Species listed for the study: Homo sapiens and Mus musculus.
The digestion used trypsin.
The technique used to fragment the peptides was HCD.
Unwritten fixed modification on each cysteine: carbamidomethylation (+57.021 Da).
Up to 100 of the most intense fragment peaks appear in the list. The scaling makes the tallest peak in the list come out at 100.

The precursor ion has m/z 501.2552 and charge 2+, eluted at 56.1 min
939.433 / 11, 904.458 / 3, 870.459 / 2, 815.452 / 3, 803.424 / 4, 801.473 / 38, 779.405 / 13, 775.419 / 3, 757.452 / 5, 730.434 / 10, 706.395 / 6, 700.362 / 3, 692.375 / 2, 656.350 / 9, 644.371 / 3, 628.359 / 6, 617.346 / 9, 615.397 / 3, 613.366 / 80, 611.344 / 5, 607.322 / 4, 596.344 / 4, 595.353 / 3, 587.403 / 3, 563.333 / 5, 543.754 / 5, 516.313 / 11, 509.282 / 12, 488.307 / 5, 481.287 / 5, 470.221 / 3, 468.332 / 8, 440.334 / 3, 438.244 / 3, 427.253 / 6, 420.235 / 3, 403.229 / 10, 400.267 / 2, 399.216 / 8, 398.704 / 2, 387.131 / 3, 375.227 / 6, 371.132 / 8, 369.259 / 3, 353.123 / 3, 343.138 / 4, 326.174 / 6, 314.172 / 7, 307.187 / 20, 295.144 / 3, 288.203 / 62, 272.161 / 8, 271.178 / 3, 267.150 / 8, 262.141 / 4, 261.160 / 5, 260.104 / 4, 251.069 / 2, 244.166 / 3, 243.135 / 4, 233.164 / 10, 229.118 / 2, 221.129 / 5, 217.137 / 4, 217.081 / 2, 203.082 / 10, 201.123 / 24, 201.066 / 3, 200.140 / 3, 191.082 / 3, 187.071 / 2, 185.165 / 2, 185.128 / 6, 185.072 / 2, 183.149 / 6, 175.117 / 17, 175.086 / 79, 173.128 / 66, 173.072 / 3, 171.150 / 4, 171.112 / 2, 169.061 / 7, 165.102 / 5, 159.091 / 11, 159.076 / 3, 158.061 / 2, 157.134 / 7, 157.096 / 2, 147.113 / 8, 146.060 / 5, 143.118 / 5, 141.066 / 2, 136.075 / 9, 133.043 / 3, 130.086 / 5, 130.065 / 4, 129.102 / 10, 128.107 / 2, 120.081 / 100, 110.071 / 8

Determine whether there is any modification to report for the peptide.
Yes (oxidation on W3).

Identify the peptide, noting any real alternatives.
EGW(+15.99)PLDIR (0.90)

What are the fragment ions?
175.12: y_1 | 288.20: y_2 | 403.23: y_3 | 516.31: y_4 | 613.37: y_5 | 307.19: y_5^2 | 187.07: b_2 | 271.18: y_2-17 | 595.35: y_5-18 | 596.34: y_5-17 | 399.22: y_6-18^2 | 169.06: b_2-18 | 371.13: b_3-18 | 159.08: a_2 | 159.09: imm. W